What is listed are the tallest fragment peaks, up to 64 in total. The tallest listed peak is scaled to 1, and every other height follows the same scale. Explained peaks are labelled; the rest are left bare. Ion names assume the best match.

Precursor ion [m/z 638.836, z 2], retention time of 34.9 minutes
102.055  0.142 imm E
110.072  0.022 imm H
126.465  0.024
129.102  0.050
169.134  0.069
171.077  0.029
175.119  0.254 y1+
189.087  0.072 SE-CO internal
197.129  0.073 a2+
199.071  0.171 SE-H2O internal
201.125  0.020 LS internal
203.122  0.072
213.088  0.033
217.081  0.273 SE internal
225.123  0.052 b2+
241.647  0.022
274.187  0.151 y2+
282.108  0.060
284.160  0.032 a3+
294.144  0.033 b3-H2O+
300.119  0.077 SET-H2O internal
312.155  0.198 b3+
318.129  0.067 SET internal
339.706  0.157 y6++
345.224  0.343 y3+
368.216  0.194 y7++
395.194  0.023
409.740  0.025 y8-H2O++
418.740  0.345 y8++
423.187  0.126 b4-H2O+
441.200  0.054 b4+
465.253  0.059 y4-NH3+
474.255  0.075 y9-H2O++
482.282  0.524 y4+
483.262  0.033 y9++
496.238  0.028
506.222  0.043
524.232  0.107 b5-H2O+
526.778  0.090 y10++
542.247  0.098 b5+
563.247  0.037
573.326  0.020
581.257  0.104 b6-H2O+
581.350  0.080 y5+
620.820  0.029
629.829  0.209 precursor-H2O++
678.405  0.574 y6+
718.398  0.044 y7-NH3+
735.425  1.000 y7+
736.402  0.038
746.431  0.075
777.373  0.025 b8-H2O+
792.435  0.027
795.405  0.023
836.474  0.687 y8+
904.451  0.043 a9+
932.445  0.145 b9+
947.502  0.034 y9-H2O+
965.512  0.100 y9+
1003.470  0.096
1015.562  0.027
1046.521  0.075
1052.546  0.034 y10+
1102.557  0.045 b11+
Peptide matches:
  [Gln->pyro-Glu]-QLSETGPVHAVR, confident
Theoretical neutral mass: 1275.6571 Da | Bonds covered: 10 of 11 | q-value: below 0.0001 | Protein: WW domain-containing protein (SMACR_12886, A0A8S8ZYV8) | Measured neutral mass: 1275.657 Da | Order not shown by the fragments: Q1-L2

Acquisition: The sample under study is from Sordaria macrospora. The sample: strain: R19027 (wild type); genotype: wild type; genome: PRJNA391581; material: mycelium; time: 7 days; medium: BMM liquid medium; method: trypsin digestion, pH 8. Protein digestion was performed with trypsin.